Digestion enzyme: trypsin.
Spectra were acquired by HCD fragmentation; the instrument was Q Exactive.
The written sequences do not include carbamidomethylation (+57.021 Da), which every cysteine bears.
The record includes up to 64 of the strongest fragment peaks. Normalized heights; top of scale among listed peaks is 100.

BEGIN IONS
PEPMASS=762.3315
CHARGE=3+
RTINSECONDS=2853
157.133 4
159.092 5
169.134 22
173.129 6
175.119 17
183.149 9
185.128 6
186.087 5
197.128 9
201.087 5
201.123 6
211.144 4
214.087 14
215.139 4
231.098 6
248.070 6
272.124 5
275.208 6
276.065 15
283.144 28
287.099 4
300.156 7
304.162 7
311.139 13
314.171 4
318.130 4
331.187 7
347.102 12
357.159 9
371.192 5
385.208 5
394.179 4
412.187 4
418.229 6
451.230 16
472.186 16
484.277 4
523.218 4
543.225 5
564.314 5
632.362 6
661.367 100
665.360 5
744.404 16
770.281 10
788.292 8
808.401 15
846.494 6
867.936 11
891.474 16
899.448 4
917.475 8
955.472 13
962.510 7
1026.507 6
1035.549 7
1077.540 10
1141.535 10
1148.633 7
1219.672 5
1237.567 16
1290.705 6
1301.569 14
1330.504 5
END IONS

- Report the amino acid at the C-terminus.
  Arginine (R).

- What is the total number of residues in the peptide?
  The peptide is 18 residues long.

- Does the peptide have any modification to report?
  Yes, modified as follows: oxidation on M13.

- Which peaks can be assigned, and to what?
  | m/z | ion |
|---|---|
| 175.119 | y1 |
| 304.162 | y2 |
| 451.230 | y3 |
| 564.314 | y4 |
| 661.367 | y5 |
| 331.187 | y5++ |
| 808.401 | y6 |
| 955.472 | y7 |
| 1026.507 | y8 |
| 1141.535 | y9 |
| 1301.569 | y10 |
| 311.139 | b2 |
| 412.187 | b3 |
| 788.292 | b6 |
| 1330.504 | b11 |
| 744.404 | y6-CH4SO |
| 891.474 | y7-CH4SO |
| 962.510 | y8-CH4SO |
| 1077.540 | y9-CH4SO |
| 1237.567 | y10-CH4SO |
| 394.179 | b3-H2O |
| 523.218 | b4-H2O |
| 770.281 | b6-H2O |
| 283.144 | a2 |
| 169.134 | internal-PV-CO |
| 183.149 | internal-PI-CO |
| 197.128 | internal-PV |
| 211.144 | internal-PI |
| 231.098 | internal-TE |
| 248.070 | internal-SC |
| 276.065 | internal-CD |
| 318.130 | internal-TES |
| 347.102 | internal-CDA |
| 357.159 | internal-CPV |
| 472.186 | internal-PVCD |
| 543.225 | internal-PVCDA |

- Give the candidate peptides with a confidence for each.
  FYTESCPVCDAFM(+15.99)PIFER
P(correct): 99%